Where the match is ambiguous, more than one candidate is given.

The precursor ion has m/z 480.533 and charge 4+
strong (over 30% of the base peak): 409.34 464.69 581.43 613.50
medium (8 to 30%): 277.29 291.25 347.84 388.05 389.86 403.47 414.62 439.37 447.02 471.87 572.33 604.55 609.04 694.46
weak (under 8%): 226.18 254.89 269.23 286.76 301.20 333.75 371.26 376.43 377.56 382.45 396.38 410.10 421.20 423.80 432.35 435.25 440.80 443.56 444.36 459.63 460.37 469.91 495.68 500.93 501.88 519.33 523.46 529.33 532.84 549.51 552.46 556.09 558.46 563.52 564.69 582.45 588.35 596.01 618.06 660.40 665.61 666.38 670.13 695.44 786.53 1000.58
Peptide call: [TMT6plex]-LTHLPQTLTIHLM[Oxidation]R
Confidence: confident
Calculated mass: 1918.1025 Da; From protein: Ubl carboxyl-terminal hydrolase 18 (USP18, Q9UMW8)
Ion assignments:
m/z 613.50: y10(2+)
m/z 409.34: y10(3+)
m/z 581.43: b3
m/z 694.46: b4
m/z 291.25: b3(2+)
m/z 347.84: b4(2+)
m/z 447.02: y11(3+)
m/z 609.04: b9-H2O(2+)
m/z 604.55: y10-H2O(2+)
m/z 572.33: y4
m/z 500.93: y8(2+)
m/z 582.45: b3 13C
m/z 435.25: y3
m/z 695.44: b4 13C
m/z 444.36: b2
m/z 618.06: b9(2+)
m/z 670.13: y11(2+)
m/z 786.53: y6
m/z 1000.58: y8

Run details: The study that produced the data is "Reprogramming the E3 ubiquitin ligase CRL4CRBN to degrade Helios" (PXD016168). Species of origin: Homo sapiens. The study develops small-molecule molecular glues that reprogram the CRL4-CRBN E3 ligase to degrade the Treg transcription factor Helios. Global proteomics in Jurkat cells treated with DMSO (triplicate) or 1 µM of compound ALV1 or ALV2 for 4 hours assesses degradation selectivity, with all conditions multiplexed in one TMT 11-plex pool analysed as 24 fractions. Experimental condition: run type: fraction series; strain: Jurkat; material: cells; health: T-cell acute lymphoblastic leukemia cell line; time: 4 hours; tmt channels: vehicle (DMSO) x3, ALV1 1 µM, ALV2 1 µM; fraction: 8. For digestion, trypsin was used. MS/MS on Orbitrap Fusion Lumos, fragmentation by CID. Fragment m/z values are accurate only to about 0.5.